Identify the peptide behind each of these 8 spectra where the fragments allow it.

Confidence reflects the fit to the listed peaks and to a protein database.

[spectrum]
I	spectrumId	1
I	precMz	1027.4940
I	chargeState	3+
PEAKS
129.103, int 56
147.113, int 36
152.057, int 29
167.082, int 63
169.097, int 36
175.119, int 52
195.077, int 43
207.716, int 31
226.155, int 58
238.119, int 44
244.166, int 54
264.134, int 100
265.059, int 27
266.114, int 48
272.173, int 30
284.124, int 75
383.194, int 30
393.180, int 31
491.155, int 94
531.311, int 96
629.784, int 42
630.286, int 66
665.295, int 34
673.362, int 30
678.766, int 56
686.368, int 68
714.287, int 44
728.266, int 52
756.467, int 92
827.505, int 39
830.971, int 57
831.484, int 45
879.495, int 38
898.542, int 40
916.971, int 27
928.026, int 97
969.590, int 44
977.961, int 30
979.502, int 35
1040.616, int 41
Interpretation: [+42.0106]-AST[+79.9663]VPS[+79.9663]PEPASPPPPAAAAAAAAAAPKPSSLK [long shot, 25%]; alternatively [+42.0106]-ASTVPS[+79.9663]PEPAS[+79.9663]PPPPAAAAAAAAAAPKPSSLK [long shot, 20%]; alternatively [+42.0106]-AS[+79.9663]TVPS[+79.9663]PEPASPPPPAAAAAAAAAAPKPSSLK [long shot, 20%]; alternatively [+42.0106]-AST[+79.9663]VPSPEPAS[+79.9663]PPPPAAAAAAAAAAPKPSSLK [long shot, 15%]
The peaks do not settle the modification site.
Observed mass: 3079.460 Da
Assigned peaks under the best match: y1-H2O 129.10; y1 147.11; b3-H3PO4 284.12; b4-H3PO4 383.19; internal PS[+79.9663]PE 491.16; y5 531.31; y7 756.47; y8 827.51; y19^2 830.97; y20^2 879.50; y9 898.54; y21^2 928.03; y10 969.59; y11 1040.62

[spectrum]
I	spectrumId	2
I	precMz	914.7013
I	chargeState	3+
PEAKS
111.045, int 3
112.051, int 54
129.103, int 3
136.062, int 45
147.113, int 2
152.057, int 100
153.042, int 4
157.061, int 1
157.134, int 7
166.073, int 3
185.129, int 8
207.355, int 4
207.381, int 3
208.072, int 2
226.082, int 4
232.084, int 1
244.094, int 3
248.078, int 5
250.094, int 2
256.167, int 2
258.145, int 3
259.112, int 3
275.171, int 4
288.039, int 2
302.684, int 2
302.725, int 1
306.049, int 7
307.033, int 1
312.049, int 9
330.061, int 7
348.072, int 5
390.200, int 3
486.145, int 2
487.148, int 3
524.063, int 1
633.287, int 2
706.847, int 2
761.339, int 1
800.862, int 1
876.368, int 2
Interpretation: ALASSSS[+79.9663]PSSSSSSSSSSSQDQDQDQK [long shot, 20%]; alternatively ALASSSSPSSSSSSSSSSS[+79.9663]QDQDQDQK [long shot, 10%]; alternatively ALASSSSPSSSSSSSSSS[+79.9663]SQDQDQDQK [long shot, 10%]; alternatively ALASSSSPSSSSSSSSS[+79.9663]SSQDQDQDQK [long shot, 5%]
The peaks do not settle the modification site.
Observed mass: 2741.082 Da
Assigned peaks under the best match: y1-H2O 129.10; y1 147.11; a2 157.13; b2 185.13; b3 256.17; y2-NH3 258.15; y2 275.17; y3 390.20; y5 633.29; y6 761.34; y7 876.37

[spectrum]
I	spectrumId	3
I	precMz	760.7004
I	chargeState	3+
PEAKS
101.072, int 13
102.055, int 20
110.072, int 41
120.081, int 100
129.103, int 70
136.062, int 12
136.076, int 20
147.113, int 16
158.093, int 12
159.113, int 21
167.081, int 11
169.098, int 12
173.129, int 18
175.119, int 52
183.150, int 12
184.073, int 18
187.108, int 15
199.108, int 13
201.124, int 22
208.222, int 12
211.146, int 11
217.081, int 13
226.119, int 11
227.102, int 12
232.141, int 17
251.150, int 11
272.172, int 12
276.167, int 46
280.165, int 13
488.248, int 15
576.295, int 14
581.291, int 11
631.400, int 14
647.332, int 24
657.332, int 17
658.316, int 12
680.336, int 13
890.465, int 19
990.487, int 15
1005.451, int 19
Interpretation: HISLDNLET[+79.9663]SSISESILEGR [long shot, 20%]; alternatively HISLDNLETS[+79.9663]SISESILEGR [long shot, 20%]; alternatively HISLDNLETSS[+79.9663]ISESILEGR [long shot, 15%]
The peaks do not settle the modification site.
Observed mass: 2279.079 Da
Assigned peaks under the best match: E immonium 102.06; H immonium 110.07; y1-NH3 158.09; y1 175.12; y2 232.14; b2 251.15; b6 680.34; y8 890.47

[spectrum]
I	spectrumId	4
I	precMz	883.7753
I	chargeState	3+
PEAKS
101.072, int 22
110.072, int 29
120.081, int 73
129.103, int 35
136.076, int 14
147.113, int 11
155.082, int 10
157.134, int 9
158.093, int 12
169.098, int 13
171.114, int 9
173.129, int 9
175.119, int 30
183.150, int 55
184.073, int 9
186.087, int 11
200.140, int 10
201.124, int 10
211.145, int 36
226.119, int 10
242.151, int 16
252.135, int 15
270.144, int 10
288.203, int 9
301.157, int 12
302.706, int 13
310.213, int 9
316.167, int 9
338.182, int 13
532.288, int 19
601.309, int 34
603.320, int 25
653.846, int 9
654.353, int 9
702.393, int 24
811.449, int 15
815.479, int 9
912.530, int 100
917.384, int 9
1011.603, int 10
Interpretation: TSIQDQDELSS[+79.9663]LLQVPLVAGSVNR [toss-up, 40%]; alternatively TSIQDQDELS[+79.9663]SLLQVPLVAGSVNR [long shot, 35%]; alternatively TS[+79.9663]IQDQDELSSLLQVPLVAGSVNR [long shot, 10%]; alternatively T[+79.9663]SIQDQDELSSLLQVPLVAGSVNR [long shot, 5%]
The peaks do not settle the modification site.
Observed mass: 2648.304 Da
Assigned peaks under the best match: Q immonium 101.07; y1-NH3 158.09; y1 175.12; internal VPL 310.21; y5 532.29; y6 603.32; y7 702.39; y8 815.48; y9 912.53; b8 917.38; y10 1011.60

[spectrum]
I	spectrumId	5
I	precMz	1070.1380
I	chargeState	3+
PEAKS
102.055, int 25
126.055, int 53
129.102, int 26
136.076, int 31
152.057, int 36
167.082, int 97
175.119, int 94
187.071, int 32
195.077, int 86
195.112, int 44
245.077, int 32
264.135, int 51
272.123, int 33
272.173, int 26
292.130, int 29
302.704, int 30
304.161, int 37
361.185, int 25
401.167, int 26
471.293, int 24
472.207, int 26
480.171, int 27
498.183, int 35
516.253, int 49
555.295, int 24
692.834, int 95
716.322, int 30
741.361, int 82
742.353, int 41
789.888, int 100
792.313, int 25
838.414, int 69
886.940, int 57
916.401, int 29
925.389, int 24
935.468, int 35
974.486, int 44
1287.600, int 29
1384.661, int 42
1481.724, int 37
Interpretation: EDSTTEDSIPS[+79.9663]PPPPPPPPTDTPLTEEER [long shot, 25%]; alternatively EDSTTEDS[+79.9663]IPSPPPPPPPPTDTPLTEEER [long shot, 20%]; alternatively EDS[+79.9663]TTEDSIPSPPPPPPPPTDTPLTEEER [long shot, 20%]; alternatively EDSTT[+79.9663]EDSIPSPPPPPPPPTDTPLTEEER [long shot, 10%]
The peaks do not settle the modification site.
Observed mass: 3207.392 Da
Assigned peaks under the best match: a1 102.06; y1 175.12; internal PP 195.11; b2 245.08; y2 304.16; y12^2 692.83; y13^2 741.36; y14^2 789.89; y15^2 838.41; y16^2 886.94; y17^2 935.47; y8 974.49; y11 1287.60; y12 1384.66; y13 1481.72

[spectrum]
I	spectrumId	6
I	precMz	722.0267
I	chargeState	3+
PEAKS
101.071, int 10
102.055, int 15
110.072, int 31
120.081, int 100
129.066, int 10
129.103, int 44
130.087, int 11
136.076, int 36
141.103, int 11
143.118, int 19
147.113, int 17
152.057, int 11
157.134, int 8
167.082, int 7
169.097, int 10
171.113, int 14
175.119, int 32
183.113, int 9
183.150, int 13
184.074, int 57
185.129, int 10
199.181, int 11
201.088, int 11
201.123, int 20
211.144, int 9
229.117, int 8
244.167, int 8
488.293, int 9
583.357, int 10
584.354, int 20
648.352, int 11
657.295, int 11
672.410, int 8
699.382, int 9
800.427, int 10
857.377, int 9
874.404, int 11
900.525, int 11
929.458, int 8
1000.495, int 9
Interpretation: QGLNNFAEILAETDGVM[+15.9949]VAR [toss-up, 60%]
Observed mass: 2163.058 Da
Assigned peaks: a1 101.07; E immonium 102.06; F immonium 120.08; y1 175.12; y6-CH4SO 584.35; y6 648.35; b6-NH3 657.30; y7-CH4SO 699.38; y8-CH4SO 800.43; b8-NH3 857.38; b8 874.40

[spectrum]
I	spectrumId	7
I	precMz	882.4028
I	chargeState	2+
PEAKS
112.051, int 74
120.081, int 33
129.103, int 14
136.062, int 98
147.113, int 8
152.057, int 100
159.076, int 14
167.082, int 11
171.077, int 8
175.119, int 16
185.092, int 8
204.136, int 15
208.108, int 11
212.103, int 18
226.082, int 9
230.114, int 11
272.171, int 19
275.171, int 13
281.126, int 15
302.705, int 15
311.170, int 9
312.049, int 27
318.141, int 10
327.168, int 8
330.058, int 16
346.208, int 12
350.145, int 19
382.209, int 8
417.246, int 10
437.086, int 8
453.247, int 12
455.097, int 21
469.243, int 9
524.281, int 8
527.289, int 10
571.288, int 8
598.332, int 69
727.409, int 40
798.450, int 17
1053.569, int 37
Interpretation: SASSS[+79.9663]PNPSAAPAAAAAAGK [likely, 70%]; alternatively SASS[+79.9663]SPNPSAAPAAAAAAGK [long shot, 15%]
The peaks do not settle the modification site.
Observed mass: 1762.791 Da
Assigned peaks under the best match: y1-H2O 129.10; y1 147.11; b2 159.08; y2 204.14; internal SAA-H2O 212.10; internal SAA 230.11; y3 275.17; internal AAPA 311.17; internal PSAA 327.17; y4 346.21; internal PAAAA 382.21; y5 417.25; internal PAAAAA 453.25; y13^2 527.29; y9 727.41; y10 798.45; y13 1053.57

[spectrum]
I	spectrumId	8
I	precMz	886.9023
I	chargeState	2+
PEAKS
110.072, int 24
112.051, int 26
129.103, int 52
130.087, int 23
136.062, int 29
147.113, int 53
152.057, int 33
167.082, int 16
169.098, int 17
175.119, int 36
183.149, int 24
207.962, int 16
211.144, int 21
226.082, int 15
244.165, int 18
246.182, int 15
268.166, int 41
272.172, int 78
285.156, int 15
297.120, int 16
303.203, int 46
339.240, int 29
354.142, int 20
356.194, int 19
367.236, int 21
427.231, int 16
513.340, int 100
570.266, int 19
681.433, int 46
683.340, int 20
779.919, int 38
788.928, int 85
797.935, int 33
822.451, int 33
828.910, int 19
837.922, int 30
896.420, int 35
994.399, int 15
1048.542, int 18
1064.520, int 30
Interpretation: RGEASS[+79.9663]ISGS[+79.9663]PAPLGVK [toss-up, 40%]; alternatively RGEAS[+79.9663]SISGS[+79.9663]PAPLGVK [long shot, 20%]; alternatively RGEASS[+79.9663]IS[+79.9663]GSPAPLGVK [long shot, 10%]; alternatively RGEAS[+79.9663]SIS[+79.9663]GSPAPLGVK [long shot, 10%]
The peaks do not settle the modification site.
Observed mass: 1771.790 Da
Assigned peaks under the best match: y1-H2O 129.10; y1-NH3 130.09; y1 147.11; y2 246.18; internal PLG 268.17; y3 303.20; internal PLGV 367.24; y5 513.34; b6-H3PO4 570.27; y7 681.43; parent-H3PO4^2 837.92; b10-H3PO4 994.40

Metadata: The sample analysed here came from Neurospora crassa. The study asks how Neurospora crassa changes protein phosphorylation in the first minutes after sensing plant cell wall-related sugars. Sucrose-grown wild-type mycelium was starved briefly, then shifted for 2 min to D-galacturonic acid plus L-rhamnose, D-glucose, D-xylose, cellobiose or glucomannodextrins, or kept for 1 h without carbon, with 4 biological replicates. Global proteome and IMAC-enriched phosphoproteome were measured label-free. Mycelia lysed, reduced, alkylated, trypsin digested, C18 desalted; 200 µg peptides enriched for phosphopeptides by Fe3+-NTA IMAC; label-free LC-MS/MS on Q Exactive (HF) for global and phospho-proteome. The digestion used trypsin.